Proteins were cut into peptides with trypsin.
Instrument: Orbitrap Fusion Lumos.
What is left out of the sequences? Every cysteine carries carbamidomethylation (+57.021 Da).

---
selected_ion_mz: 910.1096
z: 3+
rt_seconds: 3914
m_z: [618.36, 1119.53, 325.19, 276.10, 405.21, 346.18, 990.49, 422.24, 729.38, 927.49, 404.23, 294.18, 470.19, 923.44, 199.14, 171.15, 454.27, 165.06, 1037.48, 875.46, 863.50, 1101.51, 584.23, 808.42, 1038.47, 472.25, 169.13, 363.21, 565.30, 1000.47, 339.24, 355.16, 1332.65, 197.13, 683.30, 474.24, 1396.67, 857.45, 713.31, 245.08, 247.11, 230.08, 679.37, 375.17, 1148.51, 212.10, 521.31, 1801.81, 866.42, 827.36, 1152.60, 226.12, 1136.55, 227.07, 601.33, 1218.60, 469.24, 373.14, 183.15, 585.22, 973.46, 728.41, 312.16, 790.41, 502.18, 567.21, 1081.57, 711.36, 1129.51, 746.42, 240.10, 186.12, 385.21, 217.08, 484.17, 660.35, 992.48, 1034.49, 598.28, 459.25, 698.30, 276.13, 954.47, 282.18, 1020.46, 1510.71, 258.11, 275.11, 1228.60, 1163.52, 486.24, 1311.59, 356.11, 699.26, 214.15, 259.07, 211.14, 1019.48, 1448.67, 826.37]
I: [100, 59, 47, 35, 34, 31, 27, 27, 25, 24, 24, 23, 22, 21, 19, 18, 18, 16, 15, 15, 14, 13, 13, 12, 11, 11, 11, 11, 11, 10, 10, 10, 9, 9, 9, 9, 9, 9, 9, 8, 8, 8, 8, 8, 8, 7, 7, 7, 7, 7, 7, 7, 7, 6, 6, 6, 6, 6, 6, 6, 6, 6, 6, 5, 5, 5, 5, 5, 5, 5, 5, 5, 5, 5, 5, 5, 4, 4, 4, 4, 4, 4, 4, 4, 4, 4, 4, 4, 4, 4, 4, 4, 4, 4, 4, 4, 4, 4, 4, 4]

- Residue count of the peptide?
  Peptide length = 24 residues.

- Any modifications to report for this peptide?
  Yes. The peptide carries the following: oxidation on M3 and deamidation on N8.

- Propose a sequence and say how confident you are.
  VVM[Oxidation]QPIKN[Deamidated]PGAEDNVEDEQPVQFK (0.90)

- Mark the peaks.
  294.18,y2
422.24,y3
521.31,y4
618.36,y5
746.42,y6
875.46,y7
990.49,y8
1119.53,y9
1218.60,y10
1332.65,y11
1801.81,y16
199.14,b2
346.18,b3
474.24,b4
927.49,b8
1081.57,b10
1152.60,b11
1396.67,b13
1510.71,b14
404.23,y3-H2O
405.21,y3-NH3
601.33,y5-NH3
729.38,y6-NH3
857.45,y7-H2O
973.46,y8-NH3
1101.51,y9-H2O
282.18,b3-CH4SO
863.50,b8-CH4SO
171.15,a2
169.13,internal PV-CO
183.15,internal PI-CO
197.13,internal PV
211.14,internal PI
217.08,internal ED-CO
226.12,internal QP
227.07,internal ED-H2O
230.08,internal DN
240.10,internal EQ-H2O
245.08,internal ED
247.11,internal VM[Oxidation]
258.11,internal EQ
276.10,internal M[Oxidation]Q
276.13,internal QF
325.19,internal QPV
339.24,internal PIK
355.16,internal EQP
375.17,internal VM[Oxidation]Q
454.27,internal PIKN[Deamidated]
470.19,internal DEQP
472.25,internal PVQF
502.18,internal EDEQ
584.23,internal PGAEDN

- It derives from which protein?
  DUF4776 domain-containing protein (g.10881, A0A1B6GNJ3, Cuerna arida), residues 238 to 261.

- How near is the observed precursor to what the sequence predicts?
  Theory gives m/z 910.1093; the error is then +0.3 ppm.